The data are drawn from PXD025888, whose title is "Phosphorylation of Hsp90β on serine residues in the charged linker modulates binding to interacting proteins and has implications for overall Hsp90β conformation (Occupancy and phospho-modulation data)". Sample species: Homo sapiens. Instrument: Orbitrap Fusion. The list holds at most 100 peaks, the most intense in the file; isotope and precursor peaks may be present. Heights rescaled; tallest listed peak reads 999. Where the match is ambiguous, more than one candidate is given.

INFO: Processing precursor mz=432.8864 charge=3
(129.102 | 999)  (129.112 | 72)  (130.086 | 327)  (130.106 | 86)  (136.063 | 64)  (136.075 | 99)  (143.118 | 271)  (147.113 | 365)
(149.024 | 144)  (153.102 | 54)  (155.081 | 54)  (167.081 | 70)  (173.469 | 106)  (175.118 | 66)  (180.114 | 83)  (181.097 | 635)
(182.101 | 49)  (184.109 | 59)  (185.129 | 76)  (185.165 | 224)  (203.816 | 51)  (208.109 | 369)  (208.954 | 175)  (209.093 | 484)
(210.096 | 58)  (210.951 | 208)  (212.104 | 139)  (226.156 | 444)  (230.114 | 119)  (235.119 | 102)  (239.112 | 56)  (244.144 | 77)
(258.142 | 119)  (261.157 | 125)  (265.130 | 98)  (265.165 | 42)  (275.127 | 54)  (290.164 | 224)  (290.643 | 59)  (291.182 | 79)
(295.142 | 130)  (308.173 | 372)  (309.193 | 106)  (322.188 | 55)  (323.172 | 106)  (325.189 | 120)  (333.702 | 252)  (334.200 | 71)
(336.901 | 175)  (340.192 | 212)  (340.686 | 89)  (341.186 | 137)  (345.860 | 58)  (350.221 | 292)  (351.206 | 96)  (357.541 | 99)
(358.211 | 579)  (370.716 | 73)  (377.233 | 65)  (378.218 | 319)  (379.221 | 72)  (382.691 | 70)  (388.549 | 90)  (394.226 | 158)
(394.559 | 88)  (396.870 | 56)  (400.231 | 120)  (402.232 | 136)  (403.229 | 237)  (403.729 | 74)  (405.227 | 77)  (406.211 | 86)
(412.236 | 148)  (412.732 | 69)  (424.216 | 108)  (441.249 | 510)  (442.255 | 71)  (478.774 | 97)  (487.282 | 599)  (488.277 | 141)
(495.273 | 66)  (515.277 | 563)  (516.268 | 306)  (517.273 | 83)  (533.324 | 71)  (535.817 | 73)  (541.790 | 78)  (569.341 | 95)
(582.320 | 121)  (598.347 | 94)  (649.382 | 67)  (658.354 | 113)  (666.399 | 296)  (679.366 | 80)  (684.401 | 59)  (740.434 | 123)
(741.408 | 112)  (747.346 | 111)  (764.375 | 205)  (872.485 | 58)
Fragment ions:
- y1-H2O, 129.102
- y1-NH3, 130.086
- y1-H2O isotope, 130.106
- y1, 147.113
- PG internal, 155.081
- PN-CO internal, 184.109
- b2-H2O, 208.109
- b2-NH3, 209.093
- b2-NH3 isotope, 210.096
- PN internal, 212.104
- PK internal, 226.156
- HP internal, 235.119
- b5-H2O^2+, 258.142
- y2, 261.157
- b3-H2O, 265.130
- GIH internal, 308.173
- y6-H3PO4^2+, 333.702
- y6-H3PO4^2+ isotope, 334.200
- y3-NH3, 341.186
- y3, 358.211
- b7-H2O^2+, 370.716
- b4-H2O, 378.218
- b4-H2O isotope, 379.221
- y6^2+, 382.691
- p-H3PO4^3+, 400.231
- y7-H3PO4^2+, 402.232
- PGIH internal, 405.227
- y4-H3PO4, 441.249
- y4-H3PO4 isotope, 442.255
- y9-H3PO4^2+, 487.282
- b5-H2O, 515.277
- y10-H3PO4^2+, 535.817
- y5-H3PO4, 569.341
- y6-H3PO4, 666.399
- b7-NH3, 741.408
- y6-NH3, 747.346
- y6, 764.375
Potential peptides: {"QPGIHPKT[Phospho]PNK": "near certain, 99%"}
Modifications: phosphorylation on T8 | Molecular formula: C54H90N17O18P | Calculated mass: 1295.6387 Da | Precursor error: -1.1 ppm | Bonds covered: 4 of 10 | Protein match: Histone RNA hairpin-binding protein (SLBP, Q14493)